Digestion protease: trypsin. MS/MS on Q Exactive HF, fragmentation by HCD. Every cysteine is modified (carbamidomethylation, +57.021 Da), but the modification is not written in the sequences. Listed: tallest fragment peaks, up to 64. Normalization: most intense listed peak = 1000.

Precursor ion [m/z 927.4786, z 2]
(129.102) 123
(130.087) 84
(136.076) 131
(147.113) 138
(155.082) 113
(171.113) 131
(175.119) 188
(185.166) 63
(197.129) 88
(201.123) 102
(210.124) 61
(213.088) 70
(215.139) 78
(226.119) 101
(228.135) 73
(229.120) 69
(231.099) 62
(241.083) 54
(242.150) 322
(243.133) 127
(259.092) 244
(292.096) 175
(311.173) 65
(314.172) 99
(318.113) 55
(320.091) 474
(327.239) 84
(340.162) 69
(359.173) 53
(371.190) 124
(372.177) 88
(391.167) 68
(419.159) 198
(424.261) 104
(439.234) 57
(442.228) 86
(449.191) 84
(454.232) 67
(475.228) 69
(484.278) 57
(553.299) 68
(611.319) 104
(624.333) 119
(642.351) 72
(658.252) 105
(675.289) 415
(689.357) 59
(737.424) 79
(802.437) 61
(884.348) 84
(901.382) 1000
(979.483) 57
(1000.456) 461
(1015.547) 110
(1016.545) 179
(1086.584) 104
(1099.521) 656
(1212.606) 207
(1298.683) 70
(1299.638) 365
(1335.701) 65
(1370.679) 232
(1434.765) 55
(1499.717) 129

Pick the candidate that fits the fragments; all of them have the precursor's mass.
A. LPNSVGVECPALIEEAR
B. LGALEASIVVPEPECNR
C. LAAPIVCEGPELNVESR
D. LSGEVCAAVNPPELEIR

B, peptide LGALEASIVVPEPECNR. Count the b and y ions that match: 1 for A, 14 for B, 1 for C and 2 for D.

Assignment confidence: 0.99
Interpreted peaks: [(901.382, "y7"), (1099.521, "y9"), (1000.456, "y8"), (675.289, "y5"), (1299.638, "y11"), (242.150, "b3"), (1370.679, "y12"), (1212.606, "y10"), (175.119, "y1"), (171.113, "b2"), (1499.717, "y13"), (243.133, "internal LE"), (371.190, "internal GALE"), (624.333, "b7-H2O"), (201.123, "internal SI"), (314.172, "internal ALE"), (197.129, "internal VP"), (449.191, "y3"), (737.424, "b8-H2O"), (215.139, "internal LE-CO"), (642.351, "b7"), (484.278, "b5")]